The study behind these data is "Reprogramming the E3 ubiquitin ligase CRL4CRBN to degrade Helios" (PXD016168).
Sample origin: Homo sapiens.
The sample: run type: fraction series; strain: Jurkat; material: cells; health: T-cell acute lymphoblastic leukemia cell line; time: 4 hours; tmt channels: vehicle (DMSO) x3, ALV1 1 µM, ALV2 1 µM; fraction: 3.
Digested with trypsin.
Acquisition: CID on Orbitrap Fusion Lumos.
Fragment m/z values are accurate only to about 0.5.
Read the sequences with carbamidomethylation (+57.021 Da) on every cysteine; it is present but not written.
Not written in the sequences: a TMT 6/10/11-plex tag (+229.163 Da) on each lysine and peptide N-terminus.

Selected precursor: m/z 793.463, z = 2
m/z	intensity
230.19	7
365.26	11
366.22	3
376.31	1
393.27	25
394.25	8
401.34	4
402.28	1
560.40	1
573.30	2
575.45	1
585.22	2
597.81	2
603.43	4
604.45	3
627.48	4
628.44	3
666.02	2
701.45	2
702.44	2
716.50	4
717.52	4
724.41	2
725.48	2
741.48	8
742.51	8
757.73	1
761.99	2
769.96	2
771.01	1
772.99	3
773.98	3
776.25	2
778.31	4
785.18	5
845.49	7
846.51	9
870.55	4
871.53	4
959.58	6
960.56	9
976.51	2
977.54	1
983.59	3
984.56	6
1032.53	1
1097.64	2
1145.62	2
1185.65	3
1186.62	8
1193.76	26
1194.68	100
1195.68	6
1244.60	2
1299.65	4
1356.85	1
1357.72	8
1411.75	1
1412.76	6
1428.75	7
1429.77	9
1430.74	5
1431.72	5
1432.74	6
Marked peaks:
365.26,a1+
393.27,b1+
394.25,b1+ isotope
401.34,y3+
402.28,y3+ isotope
575.45,a3+
603.43,b3+
627.48,y5+
716.50,b4+
741.48,y6+
845.49,b5+
870.55,y7+
959.58,b6+
983.59,y8+
1185.65,b8+
1193.76,y10+
Candidate: YPILENPEILR
Reliability: confident
Mods: only the fixed ones | Cleavages seen: 6 of 10 | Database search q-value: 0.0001 | From protein: Cyclin-H (CCNH, P51946) | Position in protein: 178-188 | Taxon: Homo sapiens | Order not shown by the fragments: P2-I3, P7-E8, I9-R11